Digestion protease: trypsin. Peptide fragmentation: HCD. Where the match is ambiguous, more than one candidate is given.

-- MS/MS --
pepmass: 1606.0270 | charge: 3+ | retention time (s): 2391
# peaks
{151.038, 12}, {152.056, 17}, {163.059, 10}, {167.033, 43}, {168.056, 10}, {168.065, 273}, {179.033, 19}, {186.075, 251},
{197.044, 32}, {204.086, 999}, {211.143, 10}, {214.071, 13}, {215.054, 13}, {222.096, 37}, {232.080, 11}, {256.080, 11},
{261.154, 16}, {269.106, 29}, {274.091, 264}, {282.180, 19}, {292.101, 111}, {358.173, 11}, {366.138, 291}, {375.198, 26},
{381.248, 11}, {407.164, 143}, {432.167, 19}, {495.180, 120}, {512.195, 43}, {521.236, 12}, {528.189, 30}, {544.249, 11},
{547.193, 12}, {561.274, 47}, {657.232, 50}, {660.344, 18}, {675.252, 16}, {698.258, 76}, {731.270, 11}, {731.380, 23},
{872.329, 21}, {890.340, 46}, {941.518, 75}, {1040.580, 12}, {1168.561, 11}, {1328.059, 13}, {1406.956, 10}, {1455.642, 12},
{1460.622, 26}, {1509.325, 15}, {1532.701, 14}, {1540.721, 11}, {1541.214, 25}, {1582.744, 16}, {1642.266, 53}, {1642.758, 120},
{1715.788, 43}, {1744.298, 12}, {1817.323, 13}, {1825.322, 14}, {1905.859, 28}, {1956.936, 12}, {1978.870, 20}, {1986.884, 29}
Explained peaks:
204.09  oxonium HexNAc
366.14  oxonium HexHexNAc
168.07  oxonium HexNAc-2H2O
274.09  oxonium NeuAc-H2O
186.08  oxonium HexNAc-H2O
1642.76  Y1++ iso1
292.10  oxonium NeuAc
941.52  y9
1642.27  Y1++
657.23  oxonium HexHexNAcNeuAc
561.27  y5
890.34  b7
512.20  oxonium HexHexNAcFuc
528.19  oxonium Hex2HexNAc
269.11  b2
1986.88  Y5++
1905.86  Y4++
375.20  y4
1541.21  Y0++ iso1
731.38  y7
872.33  b7-H2O
282.18  internal PIA
432.17  b3
660.34  y6
261.15  y3
675.25  b5
1040.58  y10
521.24  internal PPYY
547.19  b4
1540.72  Y0++
358.17  y4-NH3
544.25  y5-NH3
381.25  internal VPIA
211.14  internal PI
Proposed peptide: MHYDQSQPPYYN[+1735.6293]VTAMNVPIAVWNGGK (90%)
Modified residues: an N-glycan of composition HexNAc4Hex3Fuc1NeuAc1 on N12
Molecular formula: C206H311N41O87S2
Mass error: -0.4 ppm
Cleavages seen: 12 of 26
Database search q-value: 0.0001